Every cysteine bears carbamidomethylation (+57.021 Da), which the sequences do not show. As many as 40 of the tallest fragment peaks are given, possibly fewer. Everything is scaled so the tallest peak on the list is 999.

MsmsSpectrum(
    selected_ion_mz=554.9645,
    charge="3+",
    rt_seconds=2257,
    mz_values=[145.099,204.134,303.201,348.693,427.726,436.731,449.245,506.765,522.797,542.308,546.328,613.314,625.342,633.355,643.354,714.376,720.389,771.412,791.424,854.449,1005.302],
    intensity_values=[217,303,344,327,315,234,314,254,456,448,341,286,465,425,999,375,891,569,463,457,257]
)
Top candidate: RVNTATAGTASSGSVVGK (confidence 0.99)
Precursor error: +1.2 ppm | Cleavages seen: 9 of 17 | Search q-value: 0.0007 | Observed mass: 1661.872 Da | Order not fixed by the main ion series: R1-A5, A7-G8, G13-V15, G17-K18
Ion assignments: 204.134 [y2] | 303.201 [y3] | 348.693 [b7-H2O++] | 427.726 [b9-H2O++] | 436.731 [b9++] | 506.765 [b11-H2O++] | 542.308 [b5] | 546.328 [y6] | 625.342 [b6-H2O] | 633.355 [y7] | 643.354 [b6] | 720.389 [y8] | 771.412 [b8] | 791.424 [y9] | 854.449 [b9-H2O]

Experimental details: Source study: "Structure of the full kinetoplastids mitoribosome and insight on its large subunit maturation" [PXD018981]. Species in the dataset: Leishmania tarentolae and Trypanosoma cruzi cruzi. Protein cleavage by trypsin. Run on Q Exactive.